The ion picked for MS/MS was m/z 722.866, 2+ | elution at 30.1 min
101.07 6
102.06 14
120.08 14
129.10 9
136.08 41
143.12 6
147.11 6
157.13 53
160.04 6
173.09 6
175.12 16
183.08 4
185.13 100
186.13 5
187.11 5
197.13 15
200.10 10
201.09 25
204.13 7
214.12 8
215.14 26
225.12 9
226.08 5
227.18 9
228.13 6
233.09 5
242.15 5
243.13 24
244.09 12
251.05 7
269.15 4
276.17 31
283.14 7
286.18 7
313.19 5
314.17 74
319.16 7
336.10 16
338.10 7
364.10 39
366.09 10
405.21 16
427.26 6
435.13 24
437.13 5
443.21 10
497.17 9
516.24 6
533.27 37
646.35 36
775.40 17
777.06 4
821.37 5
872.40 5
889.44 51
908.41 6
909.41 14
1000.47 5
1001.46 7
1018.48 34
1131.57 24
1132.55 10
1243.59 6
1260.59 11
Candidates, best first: {"IAELENQ[Deamidated]LQETR": "very high"}
Modified residues: deamidation on Q7
Monoisotopic mass: 1443.7205 Da
Matched intensity: 68%
Species: Salmo salar
Measured neutral mass: 1443.717 Da
Fragment matches: {"immonium Q": 101.07, "immonium E": 102.06, "a2": 157.13, "internal AE-CO": 173.09, "y1": 175.12, "internal AE-H2O": 183.08, "b2": 185.13, "internal AE": 201.09, "internal EL-CO": 215.14, "internal EL-H2O": 225.12, "internal EN-H2O": 226.08, "internal LQ": 242.15, "internal EL": 243.13, "internal EN": 244.09, "y2": 276.17, "a3": 286.18, "b3": 314.17, "y3": 405.21, "b4": 427.26, "internal AELE": 443.21, "y4-NH3": 516.24, "y4": 533.27, "y5": 646.35, "y6": 775.40, "y7-NH3": 872.40, "y7": 889.44, "y8-H2O": 1000.47, "y8-NH3": 1001.46, "y8": 1018.48, "y9": 1131.57, "y10-NH3": 1243.59, "y10": 1260.59}

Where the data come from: Organism(s): Salmo salar. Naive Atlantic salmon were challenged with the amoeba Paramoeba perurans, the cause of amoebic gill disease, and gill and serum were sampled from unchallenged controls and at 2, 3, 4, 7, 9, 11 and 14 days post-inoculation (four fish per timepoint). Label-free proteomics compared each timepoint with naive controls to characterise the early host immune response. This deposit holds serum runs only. Experimental condition: material: blood serum. Proteins were digested with trypsin. Setup: Q Exactive, HCD.